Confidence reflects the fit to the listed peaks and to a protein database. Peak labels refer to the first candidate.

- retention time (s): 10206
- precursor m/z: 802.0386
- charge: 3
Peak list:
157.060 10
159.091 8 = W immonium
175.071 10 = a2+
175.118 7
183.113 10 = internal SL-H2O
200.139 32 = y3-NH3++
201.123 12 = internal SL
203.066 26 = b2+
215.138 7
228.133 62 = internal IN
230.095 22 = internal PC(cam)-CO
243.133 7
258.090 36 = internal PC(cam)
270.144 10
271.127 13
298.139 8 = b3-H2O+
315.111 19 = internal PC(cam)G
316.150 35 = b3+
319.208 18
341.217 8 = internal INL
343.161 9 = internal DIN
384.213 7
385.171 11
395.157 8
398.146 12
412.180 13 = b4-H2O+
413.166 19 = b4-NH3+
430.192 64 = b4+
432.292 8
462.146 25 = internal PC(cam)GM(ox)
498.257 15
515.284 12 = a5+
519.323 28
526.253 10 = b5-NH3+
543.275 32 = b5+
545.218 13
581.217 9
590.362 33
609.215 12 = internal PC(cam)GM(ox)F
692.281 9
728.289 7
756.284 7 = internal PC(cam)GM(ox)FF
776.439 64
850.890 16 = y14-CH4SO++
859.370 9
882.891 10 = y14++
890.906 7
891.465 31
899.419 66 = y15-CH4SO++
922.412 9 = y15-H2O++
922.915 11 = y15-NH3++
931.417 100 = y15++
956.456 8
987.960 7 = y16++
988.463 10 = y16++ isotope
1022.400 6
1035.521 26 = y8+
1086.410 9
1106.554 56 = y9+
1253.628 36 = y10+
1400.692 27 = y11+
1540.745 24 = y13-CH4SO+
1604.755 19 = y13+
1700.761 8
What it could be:
- SDINLPC(cam)GM(ox)FFAQDW(diox)ASLRK	medium

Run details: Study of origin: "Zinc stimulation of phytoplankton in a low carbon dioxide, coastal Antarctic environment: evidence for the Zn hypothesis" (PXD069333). Sample details: organism: marine phytoplankton community (marine metagenome); material: seawater particulate biomass on GFF filter; setting: coastal Antarctic surface ocean, shipboard incubation. Proteins were digested with trypsin. Spectra were acquired on Orbitrap Fusion.